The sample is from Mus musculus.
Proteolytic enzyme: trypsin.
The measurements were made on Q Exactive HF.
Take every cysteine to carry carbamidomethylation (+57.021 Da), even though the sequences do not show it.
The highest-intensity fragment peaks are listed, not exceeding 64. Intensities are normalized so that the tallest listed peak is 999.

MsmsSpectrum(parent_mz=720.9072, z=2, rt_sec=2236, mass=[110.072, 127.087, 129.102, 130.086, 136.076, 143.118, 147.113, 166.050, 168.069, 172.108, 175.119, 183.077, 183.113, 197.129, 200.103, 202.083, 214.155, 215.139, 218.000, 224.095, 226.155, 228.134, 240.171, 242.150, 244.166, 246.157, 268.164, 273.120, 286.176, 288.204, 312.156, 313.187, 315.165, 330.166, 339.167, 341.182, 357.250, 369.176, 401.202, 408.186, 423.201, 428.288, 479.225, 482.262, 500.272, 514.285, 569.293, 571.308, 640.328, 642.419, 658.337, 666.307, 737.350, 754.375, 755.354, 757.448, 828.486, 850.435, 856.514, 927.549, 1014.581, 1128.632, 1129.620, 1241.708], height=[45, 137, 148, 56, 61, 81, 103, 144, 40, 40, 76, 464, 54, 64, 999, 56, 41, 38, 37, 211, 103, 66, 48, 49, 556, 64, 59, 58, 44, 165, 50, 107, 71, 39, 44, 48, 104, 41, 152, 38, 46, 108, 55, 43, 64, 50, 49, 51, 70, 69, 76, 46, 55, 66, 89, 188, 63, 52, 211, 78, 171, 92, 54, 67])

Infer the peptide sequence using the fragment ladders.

The precursor has m/z 720.9072 and charge 2+, which gives a neutral mass of 1439.800 Da.

Beginning at water plus a proton (19.018), read the y ions from the C-terminus:
y1 147.113: +128.095 = K
y2 244.166: +97.053 = P
y3 357.250: +113.084 = L/I
y4 428.288: +71.038 = A
y6 642.419: +214.131 = a gap consistent with L/I + T
y7 757.448: +115.029 = D
y8 856.514: +99.066 = V
y9 927.549: +71.035 = A
y10 1014.581: +87.032 = S
y11 1128.632: +114.051 = N
y12 1241.708: +113.076 = L/I
Intact peptide (MH+) less the final y ion: 199.10 = a gap consistent with A + Q

We read the b series from the N-terminus, starting from a proton (1.007):
b2 200.103: +199.096 = a gap consistent with A + Q
b3 313.187: +113.084 = L/I

Combined: [199.096 Da]LNSAVD[214.131 Da]ALPK. These steps give only the mass of each gap. L is written for L/I.

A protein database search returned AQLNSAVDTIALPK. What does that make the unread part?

- AQ: calculated 199.096, observed 199.096
- TI: calculated 214.132, observed 214.131
Peptide mass: 1439.798 Da (calculated).

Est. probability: 0.99
Annotation: 147.11 = y1, 244.17 = y2, 357.25 = y3, 428.29 = y4, 642.42 = y6, 757.45 = y7, 856.51 = y8, 927.55 = y9, 1014.58 = y10, 1128.63 = y11, 1241.71 = y12, 200.10 = b2, 313.19 = b3, 129.10 = y1-H2O, 130.09 = y1-NH3, 226.16 = y2-H2O, 183.08 = b2-NH3, 172.11 = a2, 197.13 = TI-H2O internal, 202.08 = NS internal, 214.16 = QL-CO internal, 215.14 = TI internal, 228.13 = LN internal, 242.15 = QL internal, 268.16 = TIA-H2O internal, 273.12 = NSA internal, 286.18 = TIA internal, 312.16 = DTI-H2O internal, 315.17 = LNS internal, 330.17 = DTI internal, 401.20 = DTIA internal